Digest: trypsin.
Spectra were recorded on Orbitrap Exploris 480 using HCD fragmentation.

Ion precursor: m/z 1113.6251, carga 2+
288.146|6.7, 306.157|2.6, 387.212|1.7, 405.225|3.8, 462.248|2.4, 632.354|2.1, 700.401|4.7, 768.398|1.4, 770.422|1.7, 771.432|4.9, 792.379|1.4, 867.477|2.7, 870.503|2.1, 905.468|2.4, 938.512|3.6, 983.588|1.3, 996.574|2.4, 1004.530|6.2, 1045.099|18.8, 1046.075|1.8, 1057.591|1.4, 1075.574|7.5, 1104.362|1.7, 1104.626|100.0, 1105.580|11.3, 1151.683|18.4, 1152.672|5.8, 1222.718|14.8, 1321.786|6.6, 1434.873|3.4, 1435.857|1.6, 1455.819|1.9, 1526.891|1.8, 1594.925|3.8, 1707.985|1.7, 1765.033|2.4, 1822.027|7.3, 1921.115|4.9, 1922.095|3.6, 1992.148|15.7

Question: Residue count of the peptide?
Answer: 22 residues.

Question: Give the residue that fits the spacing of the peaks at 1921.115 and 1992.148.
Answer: Gap of 71.033 observed, consistent with residue mass 71.037 for alanine (A).

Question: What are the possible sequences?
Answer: HPAVGGLC[Carbamidomethyl]LVAPALVAPEVLSR (secure, 99%)

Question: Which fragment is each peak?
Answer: 288.146 is b3-18 | 306.157 is b3 | 387.212 is b4-18 | 405.225 is b4 | 462.248 is b5 | 632.354 is b7 | 700.401 is y6 | 771.432 is y7 | 792.379 is b8 | 870.503 is y8 | 905.468 is b9 | 983.588 is y9 | 996.574 is y20^2+ | 1004.530 is b10 | 1045.099 is y21^2+ | 1075.574 is b11 | 1104.626 is p-18^2+ | 1151.683 is y11 | 1222.718 is y12 | 1321.786 is y13 | 1434.873 is y14 | 1455.819 is b15 | 1707.985 is y16 | 1822.027 is y18 | 1921.115 is y19 | 1992.148 is y20

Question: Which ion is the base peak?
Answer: Peak m/z 1104.626 -> p-18^2+: the whole peptide after loss of water.

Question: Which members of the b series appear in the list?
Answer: b3, b4, b5, b7, b8, b9, b10, b11 and b15.